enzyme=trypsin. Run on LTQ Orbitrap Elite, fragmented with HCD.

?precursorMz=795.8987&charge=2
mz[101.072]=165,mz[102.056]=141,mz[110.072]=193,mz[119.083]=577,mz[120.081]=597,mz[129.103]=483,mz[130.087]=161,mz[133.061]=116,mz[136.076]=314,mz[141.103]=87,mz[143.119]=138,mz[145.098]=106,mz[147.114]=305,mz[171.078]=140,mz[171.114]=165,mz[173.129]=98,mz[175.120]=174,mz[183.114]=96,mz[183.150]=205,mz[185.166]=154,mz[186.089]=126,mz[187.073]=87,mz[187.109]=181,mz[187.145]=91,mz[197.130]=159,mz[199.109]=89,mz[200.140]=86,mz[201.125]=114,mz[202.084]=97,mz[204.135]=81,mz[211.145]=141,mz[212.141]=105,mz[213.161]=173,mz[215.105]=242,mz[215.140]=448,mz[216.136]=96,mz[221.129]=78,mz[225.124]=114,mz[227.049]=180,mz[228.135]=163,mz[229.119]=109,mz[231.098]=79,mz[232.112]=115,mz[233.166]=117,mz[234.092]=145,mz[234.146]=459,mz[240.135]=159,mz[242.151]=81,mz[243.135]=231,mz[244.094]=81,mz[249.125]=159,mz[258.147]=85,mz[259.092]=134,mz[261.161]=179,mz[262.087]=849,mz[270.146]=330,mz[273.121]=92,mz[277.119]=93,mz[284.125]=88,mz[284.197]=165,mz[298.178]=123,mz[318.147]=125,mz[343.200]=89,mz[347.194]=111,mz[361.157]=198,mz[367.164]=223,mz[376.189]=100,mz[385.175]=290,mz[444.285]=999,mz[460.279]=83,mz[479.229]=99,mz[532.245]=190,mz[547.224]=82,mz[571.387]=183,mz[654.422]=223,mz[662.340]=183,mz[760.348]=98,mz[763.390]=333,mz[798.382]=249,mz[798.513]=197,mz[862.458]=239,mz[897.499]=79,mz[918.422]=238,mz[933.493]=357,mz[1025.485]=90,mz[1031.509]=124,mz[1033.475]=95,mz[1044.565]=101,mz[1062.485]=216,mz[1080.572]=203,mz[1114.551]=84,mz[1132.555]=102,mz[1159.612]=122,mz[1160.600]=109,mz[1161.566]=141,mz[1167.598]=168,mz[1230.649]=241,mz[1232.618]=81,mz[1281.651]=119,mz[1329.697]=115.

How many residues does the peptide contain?
Residue count: 14.

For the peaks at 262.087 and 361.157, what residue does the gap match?
Spacing 99.070 -> valine (V), residue mass 99.068.

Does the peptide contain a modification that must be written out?
Yep: carbamidomethylation on C2.

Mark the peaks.
  102.06 Imm-E
  120.08 Imm-F
  129.10 y1-18
  130.09 y1-17
  147.11 y1
  216.14 y2-18
  234.09 a2
  234.15 y2
  262.09 b2
  298.18 internal PIS
  361.16 b3
  444.29 y4
  547.22 b5
  654.42 y6
  897.50 y8
  1044.57 y9
  1159.61 y10
  1230.65 y11
  1329.70 y12

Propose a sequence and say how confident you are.
TC[Carbamidomethyl]VADFNEPIPISK
Confidence in the match: 0.99

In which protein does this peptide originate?
Fumarylacetoacetase-like C-terminal domain-containing protein (CAALFM_C207980WA, A0A1D8PI10), residues 108 to 121.

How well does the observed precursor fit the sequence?
From the calculated m/z, 795.8952, an error of +4.3 ppm follows.

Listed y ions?
y1, y2, y4, y6, y8, y9, y10, y11 and y12.

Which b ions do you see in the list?
b2, b3 and b5.